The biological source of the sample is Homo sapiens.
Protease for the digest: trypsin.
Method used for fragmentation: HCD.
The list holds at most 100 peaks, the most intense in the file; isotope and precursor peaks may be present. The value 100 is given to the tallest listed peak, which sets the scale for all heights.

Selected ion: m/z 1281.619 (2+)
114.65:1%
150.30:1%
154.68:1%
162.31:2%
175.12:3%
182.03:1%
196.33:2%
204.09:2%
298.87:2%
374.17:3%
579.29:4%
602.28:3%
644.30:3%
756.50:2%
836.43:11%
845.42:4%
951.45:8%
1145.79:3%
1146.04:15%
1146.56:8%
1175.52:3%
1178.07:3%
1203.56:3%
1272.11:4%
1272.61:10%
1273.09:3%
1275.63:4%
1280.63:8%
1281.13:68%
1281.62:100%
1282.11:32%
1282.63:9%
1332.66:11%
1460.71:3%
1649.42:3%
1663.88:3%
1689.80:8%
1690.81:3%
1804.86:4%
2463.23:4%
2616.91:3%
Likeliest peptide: VGNPFELDTQQGPQVDKEQFER at M+1
Posterior probability: 90%
Modifications: none | Molecular formula: C111H169N31O39 | Calculated mass: 2560.2194 Da | Explained intensity: 27% | Bond coverage: 11 of 21 | Protein match: Aldehyde dehydrogenase X, mitochondrial (ALDH1B1, P30837) | Location: 348-369 | Taxon: Homo sapiens | Measured neutral mass: 2561.223 Da (M+1 peak)
Fragment assignments:
  1146.04 y_19++
  836.43 y_6+
  1332.66 y_11+
  1272.61 precursor-NH3++
  951.45 y_7+
  1689.80 y_14+
  1804.86 y_15+
  845.42 y_14++
  1275.63 y_10+
  1272.11 precursor-H2O++
  579.29 y_4+
  1690.81 y_14+ 13C
  374.17 int. PFE
  644.30 b_6+
  1460.71 y_12+
  602.28 int. PFELD
  175.12 y_1+